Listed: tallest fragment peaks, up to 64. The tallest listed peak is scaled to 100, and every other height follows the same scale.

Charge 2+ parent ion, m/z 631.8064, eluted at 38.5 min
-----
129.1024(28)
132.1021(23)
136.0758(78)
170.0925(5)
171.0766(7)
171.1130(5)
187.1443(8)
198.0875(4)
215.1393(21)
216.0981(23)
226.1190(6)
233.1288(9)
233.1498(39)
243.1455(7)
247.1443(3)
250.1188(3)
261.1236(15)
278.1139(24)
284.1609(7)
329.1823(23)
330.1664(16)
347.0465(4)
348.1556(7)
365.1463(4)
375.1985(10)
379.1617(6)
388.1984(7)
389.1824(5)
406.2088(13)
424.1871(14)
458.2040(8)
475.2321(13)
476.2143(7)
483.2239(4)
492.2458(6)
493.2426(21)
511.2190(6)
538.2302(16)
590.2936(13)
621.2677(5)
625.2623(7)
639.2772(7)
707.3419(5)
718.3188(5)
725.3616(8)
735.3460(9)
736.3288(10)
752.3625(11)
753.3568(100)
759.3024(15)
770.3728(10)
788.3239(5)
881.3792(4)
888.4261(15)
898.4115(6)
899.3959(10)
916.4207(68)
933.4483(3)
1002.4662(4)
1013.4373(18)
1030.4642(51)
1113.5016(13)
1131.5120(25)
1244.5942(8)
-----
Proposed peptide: KNYSPYYNTI (confidence 99%)
Chemical formula: C59H83N13O18; Monoisotopic mass: 1261.5979 Da; Error: +0.3 ppm; Organism: Homo sapiens; Neutral mass: 1261.598 Da; Peptide ends: one end was not made by the enzyme
Assignments:
132.1021	y1
136.0758	imm(Y)
198.0875	internal-NT-18
215.1393	y2-18
216.0981	internal-NT
226.1190	b2-17
233.1288	internal-PY-28
233.1498	y2
243.1455	b2
250.1188	internal-NY-28
261.1236	internal-PY
278.1139	internal-NY
329.1823	y3-18
330.1664	y3-17
348.1556	internal-YSP
365.1463	internal-NYS
379.1617	internal-YNT
388.1984	b3-18
389.1824	b3-17
406.2088	b3
424.1871	internal-PYY
475.2321	b4-18
476.2143	b4-17
492.2458	y4-18
493.2426	b4
511.2190	internal-YSPY
538.2302	internal-PYYN
590.2936	b5
639.2772	internal-PYYNT
725.3616	a6
735.3460	b6-18
736.3288	b6-17
752.3625	y6-18
753.3568	b6
770.3728	y6
888.4261	a7
898.4115	b7-18
899.3959	b7-17
916.4207	b7
1002.4662	y8-18
1013.4373	b8-17
1030.4642	b8
1113.5016	b9-18
1131.5120	b9

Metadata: The biological source of the sample is Escherichia coli. Sample details: material: SDS-PAGE gel band of in vitro translated DHFR (PURE system); extract: in-gel Asp-N digest. Digestion enzyme: Asp-N. Note that the instrument was Orbitrap Exploris 480.